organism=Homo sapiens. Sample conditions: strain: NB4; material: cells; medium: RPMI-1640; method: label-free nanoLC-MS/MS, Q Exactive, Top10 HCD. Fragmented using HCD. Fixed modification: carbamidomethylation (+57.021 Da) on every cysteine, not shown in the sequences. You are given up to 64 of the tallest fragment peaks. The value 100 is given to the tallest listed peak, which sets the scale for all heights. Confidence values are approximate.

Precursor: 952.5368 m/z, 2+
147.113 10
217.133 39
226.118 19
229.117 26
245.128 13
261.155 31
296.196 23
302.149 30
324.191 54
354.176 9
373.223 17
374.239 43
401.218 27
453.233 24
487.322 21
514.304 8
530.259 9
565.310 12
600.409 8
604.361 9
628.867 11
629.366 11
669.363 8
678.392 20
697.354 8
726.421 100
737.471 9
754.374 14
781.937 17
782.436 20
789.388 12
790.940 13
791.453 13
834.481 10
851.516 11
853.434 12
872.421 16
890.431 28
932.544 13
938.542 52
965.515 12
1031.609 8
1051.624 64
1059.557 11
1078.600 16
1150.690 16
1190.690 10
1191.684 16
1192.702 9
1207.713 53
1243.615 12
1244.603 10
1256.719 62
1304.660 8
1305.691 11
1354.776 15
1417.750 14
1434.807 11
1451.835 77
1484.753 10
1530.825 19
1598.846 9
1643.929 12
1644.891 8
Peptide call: (pyro)-QLVEPFGVISNHLILNK
Posterior probability: 99%
Theoretical neutral mass: 1903.0567 Da
Precursor mass error: +1.2 ppm
Matched intensity: 70%
Backbone bonds with an ion: 14 of 16
Source protein: Matrin-3 (MATR3, P43243)
Species: Homo sapiens
Observed mass: 1903.059 Da
Labelled peaks:
| m/z | ion |
|---|---|
| 147.113 | y1 +K |
| 261.155 | y2 +N |
| 374.239 | y3 +L |
| 487.322 | y4 +I |
| 600.409 | y5 +L |
| 737.471 | y6 +H |
| 851.516 | y7 +N |
| 938.542 | y8 +S |
| 1051.624 | y9 +I |
| 1150.690 | y10 +V |
| 1207.713 | y11 +G |
| 604.361 | y11^2 |
| 1354.776 | y12 +F |
| 1451.835 | y13 +P |
| 726.421 | y13^2 |
| 790.940 | y14^2 +E |
| 324.191 | b3 +(pyro)-QLV |
| 453.233 | b4 +E |
| 697.354 | b6 +PF |
| 754.374 | b7 +G |
| 1304.660 | b12 |
| 1417.750 | b13 +L |
| 1530.825 | b14 +I |
| 1643.929 | b15 +L |
| 834.481 | y7-NH3 |
| 1190.690 | y11-NH3 |
| 1434.807 | y13-NH3 |
| 781.937 | y14-H2O^2 |
| 782.436 | y14-NH3^2 |
| 296.196 | a3 |
| 669.363 | a6 |
| 217.133 | internal-PF-CO |
| 229.117 | internal-VE |
| 245.128 | internal-PF |
| 302.149 | internal-PFG |
| 401.218 | internal-PFGV |
| 514.304 | internal-PFGVI |